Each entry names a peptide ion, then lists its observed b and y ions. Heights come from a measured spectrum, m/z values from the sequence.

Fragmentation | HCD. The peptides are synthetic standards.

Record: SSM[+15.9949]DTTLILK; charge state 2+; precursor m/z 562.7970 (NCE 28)
147.1128 : 30% = y(1); 175.0713 : 26% = b(2); 260.1969 : 47% = y(2); 322.1067 : 7% = b(3); 373.2809 : 20% = y(3); 437.1337 : 7% = b(4); 475.7650 : 46% = y(8)++; 486.3650 : 11% = y(4);
519.2810 : 32% = y(9)++; 538.1813 : 3% = b(5); 587.4127 : 22% = y(5); 639.2290 : 2% = b(6); 688.4603 : 39% = y(6); 752.3131 : 5% = b(7); 803.4873 : 100% = y(7); 865.3972 : 4% = b(8);
950.5227 : 49% = y(8); 1037.5547 : 2% = y(9)

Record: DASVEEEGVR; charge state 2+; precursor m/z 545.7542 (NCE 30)
175.1190 : 19% = y(1); 187.0713 : 32% = b(2); 274.1034 : 27% = b(3); 274.1874 : 2% = y(2); 331.2088 : 13% = y(3); 359.6719 : 2% = y(6)++; 373.1718 : 3% = b(4); 409.2061 : 3% = y(7)++;
452.7222 : 3% = y(8)++; 460.2514 : 15% = y(4); 488.2407 : 1% = y(9)++; 589.2940 : 31% = y(5); 718.3366 : 100% = y(6); 817.4050 : 32% = y(7); 904.4371 : 43% = y(8)

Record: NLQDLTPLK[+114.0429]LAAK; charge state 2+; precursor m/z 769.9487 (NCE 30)
147.1128 : 6% = y(1); 218.1499 : 7% = y(2); 228.1343 : 22% = b(2); 289.1870 : 7% = y(3); 356.1928 : 16% = b(3); 402.2711 : 11% = y(4); 427.7766 : 6% = y(7)++; 471.2198 : 20% = b(4);
478.3004 : 2% = y(8)++; 584.3038 : 6% = b(5); 644.4090 : 8% = y(5); 656.3852 : 7% = y(11)++; 661.3774 : 2% = b(11)++; 685.3515 : 7% = b(6); 712.9272 : 5% = y(12)++; 757.4930 : 4% = y(6);
854.5458 : 100% = y(7); 955.5935 : 56% = y(8); 1068.6776 : 21% = y(9); 1137.6262 : 1% = b(9); 1183.7045 : 47% = y(10); 1311.7631 : 17% = y(11)

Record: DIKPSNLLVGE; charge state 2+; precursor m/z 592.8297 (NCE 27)
148.0604 : 27% = y(1); 205.0819 : 95% = y(2); 229.1183 : 19% = b(2); 304.1503 : 49% = y(3); 357.2133 : 7% = b(3); 384.7162 : 29% = b(7)++; 417.2344 : 6% = y(4); 441.2582 : 58% = b(8)++;
490.7924 : 21% = b(9)++; 519.3031 : 7% = b(10)++; 530.3184 : 2% = y(5); 655.3409 : 16% = b(6); 731.3934 : 4% = y(7); 768.4250 : 65% = b(7); 828.4462 : 22% = y(8); 881.5091 : 100% = b(8);
956.5411 : 18% = y(9); 980.5775 : 55% = b(9); 1037.5990 : 11% = b(10)

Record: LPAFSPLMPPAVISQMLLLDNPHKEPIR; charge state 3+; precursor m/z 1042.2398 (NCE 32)
175.1190 : 10% = y(1); 211.1441 : 38% = b(2); 282.1812 : 25% = b(3); 385.2558 : 23% = y(3); 390.2298 : 4% = y(6)++; 429.2496 : 8% = b(4); 514.2984 : 12% = y(4); 516.2817 : 21% = b(5);
613.3344 : 8% = b(6); 642.3933 : 6% = y(5); 726.4185 : 6% = b(7); 779.4523 : 4% = y(6); 857.4590 : 23% = b(8); 876.5050 : 15% = y(7); 895.9827 : 4% = y(15)++; 952.5248 : 4% = y(16)++;
990.5479 : 27% = y(8); 1086.1039 : 4% = y(19)++; 1105.5748 : 19% = y(9); 1122.6016 : 6% = b(11); 1134.6302 : 100% = y(20)++; 1200.1505 : 8% = y(21)++; 1218.6589 : 15% = y(10); 1221.6700 : 12% = b(12);
1305.2190 : 12% = y(23)++; 1306.2106 : 44% = b(24)++; 1331.7430 : 13% = y(11); 1348.7350 : 6% = y(24)++; 1444.8270 : 10% = y(12); 1790.9581 : 6% = y(15); 1904.0422 : 8% = y(16)

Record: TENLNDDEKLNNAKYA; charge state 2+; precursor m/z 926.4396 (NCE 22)
231.0975 : 8% = b(2); 253.1183 : 5% = y(2); 345.1405 : 15% = b(3); 381.2133 : 14% = y(3); 452.2504 : 6% = y(4); 458.2245 : 10% = b(4); 566.2933 : 5% = y(5); 572.2675 : 5% = b(5);
680.3362 : 13% = y(6); 687.2944 : 8% = b(6); 697.8309 : 2% = y(12)++; 700.8181 : 3% = b(12)++; 736.3366 : 16% = b(13)++; 754.3730 : 7% = y(13)++; 793.4203 : 8% = y(7); 800.3841 : 59% = b(14)++;
802.3214 : 10% = b(7); 811.3945 : 37% = y(14)++; 875.9158 : 3% = y(15)++; 881.9158 : 100% = b(15)++; 921.5153 : 10% = y(8); 931.3640 : 5% = b(8); 1050.5579 : 13% = y(9); 1059.4589 : 4% = b(9);
1165.5848 : 8% = y(10); 1172.5430 : 9% = b(10); 1280.6117 : 5% = y(11); 1286.5859 : 5% = b(11); 1394.6547 : 10% = y(12); 1400.6288 : 5% = b(12); 1471.6659 : 11% = b(13); 1599.7609 : 2% = b(14)

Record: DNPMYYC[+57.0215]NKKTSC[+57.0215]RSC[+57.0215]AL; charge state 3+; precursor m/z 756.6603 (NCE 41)
132.1019 : 8% = y(1); 230.0771 : 70% = b(2); 327.1299 : 27% = b(3); 458.1704 : 11% = b(4); 541.7577 : 4% = y(9)++; 605.8052 : 5% = y(10)++; 606.3028 : 13% = y(5); 662.8267 : 3% = y(11)++;
742.8420 : 12% = y(12)++; 766.3334 : 15% = y(6); 824.3737 : 11% = y(13)++; 853.3655 : 41% = y(7); 905.9053 : 10% = y(14)++; 954.4131 : 100% = y(8); 971.4255 : 7% = y(15)++; 1019.9519 : 3% = y(16)++;
1082.5082 : 52% = y(9); 1210.6031 : 10% = y(10); 1324.6460 : 11% = y(11); 1484.6766 : 3% = y(12)